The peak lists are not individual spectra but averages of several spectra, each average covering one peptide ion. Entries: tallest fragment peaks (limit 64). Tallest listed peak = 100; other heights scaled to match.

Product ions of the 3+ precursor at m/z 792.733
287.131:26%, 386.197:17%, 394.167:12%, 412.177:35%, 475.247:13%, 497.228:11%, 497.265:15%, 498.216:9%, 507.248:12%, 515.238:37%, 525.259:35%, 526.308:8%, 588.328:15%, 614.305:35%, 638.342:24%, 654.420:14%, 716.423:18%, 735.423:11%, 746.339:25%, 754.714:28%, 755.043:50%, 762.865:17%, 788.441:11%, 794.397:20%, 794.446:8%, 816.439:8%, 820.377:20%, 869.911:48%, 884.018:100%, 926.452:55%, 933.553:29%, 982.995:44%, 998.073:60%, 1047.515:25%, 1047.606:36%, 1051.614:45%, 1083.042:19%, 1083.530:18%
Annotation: 394.167 (b5-H2O) | 412.177 (b5) | 497.265 (a6) | 507.248 (b6-H2O) | 525.259 (b6) | 638.342 (b7) | 746.339 (y6) | 754.714 (y21+++) | 755.043 (y21+++ 13C) | 762.865 (y14++) | 820.377 (y15++) | 869.911 (y16++) | 926.452 (y17++) | 982.995 (y18++) | 1047.515 (y19++) | 1083.042 (y20++) | 1083.530 (y20++ 13C)
Peptide matches:
1. GGPAEIIVDGVSGLHIDPYHSDK	0.90
Calculated monoisotopic mass: 2375.1757 Da
Share of listed intensity explained: 48%
Bond coverage: 9 of 22
Protein's organism: Zea mays
Order taken from the database: G10-D17, P18-K23

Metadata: The sample under study is from Zea mays. Peptide fragmentation: CID.